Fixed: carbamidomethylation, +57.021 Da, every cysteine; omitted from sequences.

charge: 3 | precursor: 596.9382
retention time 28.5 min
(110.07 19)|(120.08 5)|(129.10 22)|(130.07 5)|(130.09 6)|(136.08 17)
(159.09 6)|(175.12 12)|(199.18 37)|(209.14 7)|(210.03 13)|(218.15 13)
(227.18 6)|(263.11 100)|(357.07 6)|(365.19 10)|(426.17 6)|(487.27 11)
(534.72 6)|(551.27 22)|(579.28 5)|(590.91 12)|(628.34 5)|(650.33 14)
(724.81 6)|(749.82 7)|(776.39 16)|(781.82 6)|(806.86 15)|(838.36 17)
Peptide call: ILDCHADDQAVWM[Oxidation]AK
Conf.: very high
Modified residues: oxidation on M13 | Formula: C76H117N21O25S2 | Calculated mass: 1787.7971 Da | Mass error: -2.4 ppm | Cleavages seen: 7 of 14 | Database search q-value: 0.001 | Species: Toxoplasma gondii
Annotated peaks: 218.15 (y2), 365.19 (y3), 551.27 (y4), 650.33 (y5), 781.82 (y13++), 838.36 (y14++), 227.18 (b2), 534.72 (b9++), 129.10 (y1-H2O), 130.09 (y1-NH3), 487.27 (y4-CH4SO), 749.82 (y13-CH4SO++), 199.18 (a2), 110.07 (H immonium), 159.09 (W immonium)

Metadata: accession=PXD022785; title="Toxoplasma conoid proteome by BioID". Sampled organism(s): Toxoplasma gondii RH. The sample was digested using trypsin. The experiment used Q Exactive as its mass spectrometer.